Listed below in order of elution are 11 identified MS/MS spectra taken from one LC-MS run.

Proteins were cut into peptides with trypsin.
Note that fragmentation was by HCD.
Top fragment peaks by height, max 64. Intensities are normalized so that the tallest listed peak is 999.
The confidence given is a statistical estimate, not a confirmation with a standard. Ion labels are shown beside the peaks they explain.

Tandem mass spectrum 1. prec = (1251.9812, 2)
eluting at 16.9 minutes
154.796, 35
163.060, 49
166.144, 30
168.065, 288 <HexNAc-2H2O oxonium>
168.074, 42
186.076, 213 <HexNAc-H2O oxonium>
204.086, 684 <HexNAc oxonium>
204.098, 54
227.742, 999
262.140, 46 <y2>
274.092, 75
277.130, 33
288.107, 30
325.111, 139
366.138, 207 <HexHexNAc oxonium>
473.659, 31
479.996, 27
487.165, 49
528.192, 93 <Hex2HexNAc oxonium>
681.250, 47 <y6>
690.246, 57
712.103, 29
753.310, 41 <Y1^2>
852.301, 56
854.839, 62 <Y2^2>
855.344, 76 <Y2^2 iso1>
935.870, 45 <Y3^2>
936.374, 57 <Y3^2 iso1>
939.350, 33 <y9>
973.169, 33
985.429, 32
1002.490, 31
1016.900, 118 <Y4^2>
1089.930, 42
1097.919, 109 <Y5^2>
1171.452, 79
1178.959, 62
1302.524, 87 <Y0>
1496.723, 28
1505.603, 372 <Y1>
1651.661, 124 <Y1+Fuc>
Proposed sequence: VTYN(+1200.43)GSSC(+57.02)GDDK, probable
Elemental formula: C97H155N17O57S | Precursor mass error: +0.2 ppm

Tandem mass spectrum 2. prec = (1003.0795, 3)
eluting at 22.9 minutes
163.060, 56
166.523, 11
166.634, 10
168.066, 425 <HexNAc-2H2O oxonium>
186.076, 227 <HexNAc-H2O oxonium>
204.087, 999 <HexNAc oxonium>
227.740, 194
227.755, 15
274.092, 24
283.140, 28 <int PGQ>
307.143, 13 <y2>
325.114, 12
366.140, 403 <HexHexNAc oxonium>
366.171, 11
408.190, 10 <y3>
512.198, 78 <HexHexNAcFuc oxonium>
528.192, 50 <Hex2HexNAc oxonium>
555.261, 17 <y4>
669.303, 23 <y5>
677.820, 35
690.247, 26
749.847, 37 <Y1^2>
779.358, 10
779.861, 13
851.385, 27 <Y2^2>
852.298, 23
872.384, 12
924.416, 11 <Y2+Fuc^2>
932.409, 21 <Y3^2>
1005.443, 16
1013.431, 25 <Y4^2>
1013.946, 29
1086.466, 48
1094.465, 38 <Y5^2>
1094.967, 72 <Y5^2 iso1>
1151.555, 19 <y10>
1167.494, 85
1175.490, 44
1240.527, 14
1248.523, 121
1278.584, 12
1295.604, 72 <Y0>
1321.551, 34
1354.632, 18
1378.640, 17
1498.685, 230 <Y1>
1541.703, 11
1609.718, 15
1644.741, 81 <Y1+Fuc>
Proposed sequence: GSPGQTVNFTC(+57.02)K carrying about 1712 Da of N-glycan of unsettled composition, probable

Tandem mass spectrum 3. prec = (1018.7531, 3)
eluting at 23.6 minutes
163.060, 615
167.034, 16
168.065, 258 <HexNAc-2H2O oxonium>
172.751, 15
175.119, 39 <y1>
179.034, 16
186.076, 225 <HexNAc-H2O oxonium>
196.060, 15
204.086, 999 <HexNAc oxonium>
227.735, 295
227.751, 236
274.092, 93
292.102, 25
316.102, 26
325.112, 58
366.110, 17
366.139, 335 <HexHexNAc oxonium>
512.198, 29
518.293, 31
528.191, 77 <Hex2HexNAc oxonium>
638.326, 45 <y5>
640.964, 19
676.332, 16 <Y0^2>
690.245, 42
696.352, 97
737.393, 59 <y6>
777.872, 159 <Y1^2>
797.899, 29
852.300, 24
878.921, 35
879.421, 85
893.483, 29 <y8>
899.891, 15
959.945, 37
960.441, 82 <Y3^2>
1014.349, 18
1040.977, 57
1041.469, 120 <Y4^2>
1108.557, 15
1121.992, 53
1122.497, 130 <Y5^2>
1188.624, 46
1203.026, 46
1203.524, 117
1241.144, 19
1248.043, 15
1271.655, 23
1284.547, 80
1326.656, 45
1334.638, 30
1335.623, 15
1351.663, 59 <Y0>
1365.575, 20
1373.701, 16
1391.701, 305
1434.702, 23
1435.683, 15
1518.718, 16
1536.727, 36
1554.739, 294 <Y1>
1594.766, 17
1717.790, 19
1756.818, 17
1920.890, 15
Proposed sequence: ENNTGVVSQTFR plus an N-glycan near 1703 Da; its composition is open, probable

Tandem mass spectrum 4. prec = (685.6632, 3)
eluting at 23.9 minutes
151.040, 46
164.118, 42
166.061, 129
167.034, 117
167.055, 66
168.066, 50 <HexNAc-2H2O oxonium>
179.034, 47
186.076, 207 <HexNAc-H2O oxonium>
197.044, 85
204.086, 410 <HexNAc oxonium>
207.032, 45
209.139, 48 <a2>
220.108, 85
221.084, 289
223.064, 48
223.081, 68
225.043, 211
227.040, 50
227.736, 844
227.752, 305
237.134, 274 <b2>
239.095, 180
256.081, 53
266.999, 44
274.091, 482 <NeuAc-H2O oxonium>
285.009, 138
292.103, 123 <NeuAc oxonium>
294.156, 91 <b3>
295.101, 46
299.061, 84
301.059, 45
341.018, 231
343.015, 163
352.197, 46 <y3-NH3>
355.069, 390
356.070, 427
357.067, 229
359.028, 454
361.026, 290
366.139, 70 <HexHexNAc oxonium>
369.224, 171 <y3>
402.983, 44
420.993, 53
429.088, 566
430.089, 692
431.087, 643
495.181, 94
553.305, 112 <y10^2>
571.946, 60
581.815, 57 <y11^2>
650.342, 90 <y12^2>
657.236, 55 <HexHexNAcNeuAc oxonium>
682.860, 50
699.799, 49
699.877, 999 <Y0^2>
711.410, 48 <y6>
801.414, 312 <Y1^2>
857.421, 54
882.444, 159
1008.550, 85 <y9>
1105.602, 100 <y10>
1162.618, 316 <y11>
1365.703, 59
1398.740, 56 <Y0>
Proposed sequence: VHGPPAET(+656.23)LQPPR, probable
Elemental formula: C87H139N21O36 | Precursor mass error: -0.7 ppm

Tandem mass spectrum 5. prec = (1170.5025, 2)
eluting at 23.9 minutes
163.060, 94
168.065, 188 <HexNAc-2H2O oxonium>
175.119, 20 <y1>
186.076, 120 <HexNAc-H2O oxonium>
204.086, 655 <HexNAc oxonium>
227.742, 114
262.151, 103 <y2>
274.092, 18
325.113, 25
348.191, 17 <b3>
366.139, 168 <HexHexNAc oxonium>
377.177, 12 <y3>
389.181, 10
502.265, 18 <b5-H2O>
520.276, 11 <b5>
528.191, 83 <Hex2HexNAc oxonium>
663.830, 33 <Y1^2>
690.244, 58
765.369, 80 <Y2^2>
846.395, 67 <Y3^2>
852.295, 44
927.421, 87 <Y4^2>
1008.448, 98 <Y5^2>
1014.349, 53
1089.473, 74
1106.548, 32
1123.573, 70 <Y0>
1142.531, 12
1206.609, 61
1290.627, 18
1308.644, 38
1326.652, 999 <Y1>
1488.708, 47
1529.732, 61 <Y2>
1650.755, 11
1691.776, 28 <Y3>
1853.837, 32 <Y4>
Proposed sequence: LAYATIN(+1216.42)DSR, probable
Elemental formula: C94H154N16O52 | Precursor mass error: +0.3 ppm

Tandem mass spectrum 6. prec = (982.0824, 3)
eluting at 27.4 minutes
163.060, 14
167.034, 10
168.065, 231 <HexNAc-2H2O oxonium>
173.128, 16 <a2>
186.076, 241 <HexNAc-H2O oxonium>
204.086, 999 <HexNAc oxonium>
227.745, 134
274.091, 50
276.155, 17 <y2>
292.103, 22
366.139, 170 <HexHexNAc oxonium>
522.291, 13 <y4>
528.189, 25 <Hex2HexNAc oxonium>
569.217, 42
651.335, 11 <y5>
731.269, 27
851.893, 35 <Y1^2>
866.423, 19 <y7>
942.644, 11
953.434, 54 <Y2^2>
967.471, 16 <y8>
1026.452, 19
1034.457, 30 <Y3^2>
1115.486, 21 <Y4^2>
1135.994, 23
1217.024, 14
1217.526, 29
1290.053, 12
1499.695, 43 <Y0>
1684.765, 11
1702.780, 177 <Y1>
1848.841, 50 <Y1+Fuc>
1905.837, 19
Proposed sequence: SISNMTSQEFVEK plus an N-glycan near 1445 Da; its composition is open, probable

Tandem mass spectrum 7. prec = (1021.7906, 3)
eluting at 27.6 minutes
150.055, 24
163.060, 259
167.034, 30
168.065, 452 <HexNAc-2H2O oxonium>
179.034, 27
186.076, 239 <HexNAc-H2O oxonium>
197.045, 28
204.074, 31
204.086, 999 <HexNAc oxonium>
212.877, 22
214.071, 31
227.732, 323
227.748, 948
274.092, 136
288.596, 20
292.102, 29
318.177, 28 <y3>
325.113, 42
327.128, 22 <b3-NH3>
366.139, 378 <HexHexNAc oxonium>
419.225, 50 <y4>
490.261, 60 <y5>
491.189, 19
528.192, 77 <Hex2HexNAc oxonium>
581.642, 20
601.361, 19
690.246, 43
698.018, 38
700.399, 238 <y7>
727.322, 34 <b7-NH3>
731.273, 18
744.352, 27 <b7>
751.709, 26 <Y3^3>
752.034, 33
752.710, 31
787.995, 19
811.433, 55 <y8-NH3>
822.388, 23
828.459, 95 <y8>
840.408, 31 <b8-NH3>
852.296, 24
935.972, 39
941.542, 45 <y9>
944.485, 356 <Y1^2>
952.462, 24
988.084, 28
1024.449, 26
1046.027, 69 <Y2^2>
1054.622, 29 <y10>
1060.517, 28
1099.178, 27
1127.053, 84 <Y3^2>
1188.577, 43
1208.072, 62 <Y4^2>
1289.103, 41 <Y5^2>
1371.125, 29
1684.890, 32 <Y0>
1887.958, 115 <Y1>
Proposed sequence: TNQSAELIQPIATNGK carrying about 1378 Da of N-glycan of unsettled composition, probable

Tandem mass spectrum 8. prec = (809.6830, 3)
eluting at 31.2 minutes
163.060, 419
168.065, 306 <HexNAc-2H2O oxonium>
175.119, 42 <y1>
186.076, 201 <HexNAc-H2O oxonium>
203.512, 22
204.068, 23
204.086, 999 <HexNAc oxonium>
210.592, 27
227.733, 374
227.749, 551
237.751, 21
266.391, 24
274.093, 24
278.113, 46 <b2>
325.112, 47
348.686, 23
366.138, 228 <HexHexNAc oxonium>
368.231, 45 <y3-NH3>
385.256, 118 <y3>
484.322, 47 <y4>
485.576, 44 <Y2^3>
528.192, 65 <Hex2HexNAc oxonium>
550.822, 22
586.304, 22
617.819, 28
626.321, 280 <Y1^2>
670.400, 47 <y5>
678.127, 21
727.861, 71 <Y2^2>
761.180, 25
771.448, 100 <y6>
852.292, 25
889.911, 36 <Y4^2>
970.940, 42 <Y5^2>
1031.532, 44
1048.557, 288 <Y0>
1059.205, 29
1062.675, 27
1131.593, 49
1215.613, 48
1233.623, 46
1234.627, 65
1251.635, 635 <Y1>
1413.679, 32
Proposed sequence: N(+1378.48)YTWVPIR, probable
Elemental formula: C102H159N15O52 | Precursor mass error: +0.5 ppm

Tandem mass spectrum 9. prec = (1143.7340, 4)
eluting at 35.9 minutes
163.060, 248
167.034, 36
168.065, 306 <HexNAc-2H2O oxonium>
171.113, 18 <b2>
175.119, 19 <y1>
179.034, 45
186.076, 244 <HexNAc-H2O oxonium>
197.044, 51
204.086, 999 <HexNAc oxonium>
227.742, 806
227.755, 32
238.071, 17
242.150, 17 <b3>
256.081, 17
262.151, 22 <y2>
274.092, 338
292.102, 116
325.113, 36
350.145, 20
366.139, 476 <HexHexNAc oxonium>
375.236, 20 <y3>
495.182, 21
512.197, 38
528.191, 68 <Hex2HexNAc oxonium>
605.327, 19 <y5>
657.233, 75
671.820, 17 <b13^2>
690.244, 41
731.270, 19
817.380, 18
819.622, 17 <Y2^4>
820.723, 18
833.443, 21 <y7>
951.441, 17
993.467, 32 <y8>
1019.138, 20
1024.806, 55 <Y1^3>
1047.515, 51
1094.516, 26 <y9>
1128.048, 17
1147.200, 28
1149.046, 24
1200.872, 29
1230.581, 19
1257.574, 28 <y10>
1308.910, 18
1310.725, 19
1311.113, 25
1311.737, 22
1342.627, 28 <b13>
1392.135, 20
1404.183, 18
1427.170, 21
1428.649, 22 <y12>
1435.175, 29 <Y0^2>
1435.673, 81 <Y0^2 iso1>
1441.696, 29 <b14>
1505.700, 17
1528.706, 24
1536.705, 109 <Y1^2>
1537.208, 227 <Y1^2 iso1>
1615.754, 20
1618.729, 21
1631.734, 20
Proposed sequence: GIASLTM(+15.99)DTHEAVVGNYTC(+57.02)EVTELSR plus an N-glycan near 1703 Da; its composition is open, probable

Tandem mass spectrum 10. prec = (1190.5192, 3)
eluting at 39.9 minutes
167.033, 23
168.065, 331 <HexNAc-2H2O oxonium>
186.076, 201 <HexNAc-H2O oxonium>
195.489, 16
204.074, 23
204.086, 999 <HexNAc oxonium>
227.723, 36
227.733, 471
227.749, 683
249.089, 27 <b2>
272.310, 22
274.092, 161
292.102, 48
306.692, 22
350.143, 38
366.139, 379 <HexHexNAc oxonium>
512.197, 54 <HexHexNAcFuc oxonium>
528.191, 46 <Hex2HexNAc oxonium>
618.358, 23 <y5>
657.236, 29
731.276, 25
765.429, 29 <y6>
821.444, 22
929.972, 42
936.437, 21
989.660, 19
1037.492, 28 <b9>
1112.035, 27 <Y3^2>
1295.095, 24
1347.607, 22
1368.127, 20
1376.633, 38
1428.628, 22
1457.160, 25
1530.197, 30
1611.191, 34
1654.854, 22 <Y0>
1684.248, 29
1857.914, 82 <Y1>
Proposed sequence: M(+15.99)TQESALIFPFLNK carrying about 1915 Da of N-glycan of unsettled composition, probable

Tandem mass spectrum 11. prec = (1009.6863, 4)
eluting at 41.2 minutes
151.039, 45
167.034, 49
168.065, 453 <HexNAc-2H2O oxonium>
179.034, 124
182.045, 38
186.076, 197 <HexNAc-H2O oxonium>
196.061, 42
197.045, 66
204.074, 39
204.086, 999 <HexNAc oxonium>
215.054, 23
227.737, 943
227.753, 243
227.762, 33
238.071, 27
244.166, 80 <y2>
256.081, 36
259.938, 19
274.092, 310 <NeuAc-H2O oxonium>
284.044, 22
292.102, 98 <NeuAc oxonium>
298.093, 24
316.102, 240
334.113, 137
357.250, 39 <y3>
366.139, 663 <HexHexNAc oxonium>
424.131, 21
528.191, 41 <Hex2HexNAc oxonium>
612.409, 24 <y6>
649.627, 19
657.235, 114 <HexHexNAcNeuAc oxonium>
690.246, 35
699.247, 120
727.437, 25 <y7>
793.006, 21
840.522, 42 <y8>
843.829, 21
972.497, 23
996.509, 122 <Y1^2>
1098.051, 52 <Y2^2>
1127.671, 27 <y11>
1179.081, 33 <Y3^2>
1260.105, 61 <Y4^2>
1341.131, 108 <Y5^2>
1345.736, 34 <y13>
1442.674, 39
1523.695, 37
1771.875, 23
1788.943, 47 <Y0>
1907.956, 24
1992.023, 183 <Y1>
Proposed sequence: LDN(+2245.80)TSMSTVIDGVVLPK at M+1, probable
Elemental formula: C163H272N26O88S